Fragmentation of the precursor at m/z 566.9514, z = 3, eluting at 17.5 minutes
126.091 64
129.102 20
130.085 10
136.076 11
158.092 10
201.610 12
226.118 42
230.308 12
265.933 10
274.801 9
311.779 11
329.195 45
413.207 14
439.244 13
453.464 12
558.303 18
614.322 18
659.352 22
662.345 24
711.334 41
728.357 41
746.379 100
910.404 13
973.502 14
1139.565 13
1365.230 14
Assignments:
329.195: y3
558.303: y5
659.352: y6
746.379: y7
614.322: b5
728.357: b6
413.207: b7++
158.092: y1-NH3
439.244: y4-H2O
711.334: b6-NH3
226.118: internal-PQ
Suggested sequence: KQIEDNPQSTTQPGR (prob. 99%)
Modified residues: none; Elemental formula: C69H115N23O27; Precursor error: -0.5 ppm; Intensity explained: 59%; Protein: Ras-related protein Rab11 (TGGT1_289680, A0A125YY15); Protein's organism: Toxoplasma gondii; Measured neutral mass: 1697.832 Da

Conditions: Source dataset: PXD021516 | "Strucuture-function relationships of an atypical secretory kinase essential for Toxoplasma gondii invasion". The sample was sourced from Toxoplasma gondii GT1. Enzyme: trypsin. The mass spectrometer used for acquisition was Q Exactive Plus.